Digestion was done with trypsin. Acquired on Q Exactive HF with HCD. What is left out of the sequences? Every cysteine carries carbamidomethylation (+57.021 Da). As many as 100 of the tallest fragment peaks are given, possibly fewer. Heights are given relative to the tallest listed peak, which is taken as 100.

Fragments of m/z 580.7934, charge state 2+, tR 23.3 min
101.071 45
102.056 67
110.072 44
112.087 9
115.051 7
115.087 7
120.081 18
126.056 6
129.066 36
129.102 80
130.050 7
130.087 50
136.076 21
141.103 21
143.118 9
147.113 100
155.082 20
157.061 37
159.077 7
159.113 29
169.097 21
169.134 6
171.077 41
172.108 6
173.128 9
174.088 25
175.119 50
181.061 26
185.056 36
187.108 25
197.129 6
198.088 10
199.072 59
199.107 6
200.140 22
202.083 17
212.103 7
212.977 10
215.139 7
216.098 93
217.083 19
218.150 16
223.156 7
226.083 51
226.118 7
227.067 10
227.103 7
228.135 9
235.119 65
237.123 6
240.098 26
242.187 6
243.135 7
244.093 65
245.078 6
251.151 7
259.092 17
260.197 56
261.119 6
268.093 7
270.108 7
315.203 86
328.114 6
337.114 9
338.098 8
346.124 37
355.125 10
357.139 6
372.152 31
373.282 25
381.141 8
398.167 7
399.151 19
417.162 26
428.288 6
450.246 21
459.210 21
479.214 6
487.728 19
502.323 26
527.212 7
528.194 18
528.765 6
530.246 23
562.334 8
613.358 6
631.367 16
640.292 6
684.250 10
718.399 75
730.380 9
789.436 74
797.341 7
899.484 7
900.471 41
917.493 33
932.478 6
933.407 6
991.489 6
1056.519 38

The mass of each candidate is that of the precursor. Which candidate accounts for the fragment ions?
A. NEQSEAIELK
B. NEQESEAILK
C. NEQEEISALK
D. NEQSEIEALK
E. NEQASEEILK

NEQASEEILK, option E. Number of matched b and y ions: 7 for A, 7 for B, 6 for C, 6 for D and 10 for E.

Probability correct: 0.99
Identified fragments: 101.071 (Imm-Q); 102.056 (Imm-E); 129.102 (y1-18); 130.087 (y1-17); 147.113 (y1); 216.098 (a2); 226.083 (b2-18); 227.067 (b2-17); 242.187 (y2-18); 244.093 (b2); 260.197 (y2); 328.114 (internal SEE-18); 346.124 (internal SEE); 355.125 (b3-17); 372.152 (b3); 373.282 (y3); 417.162 (internal ASEE); 450.246 (y8-18^2); 459.210 (internal SEEI); 502.323 (y4); 613.358 (y5-18); 631.367 (y5); 718.399 (y6); 789.436 (y7); 899.484 (y8-18); 900.471 (y8-17); 917.493 (y8)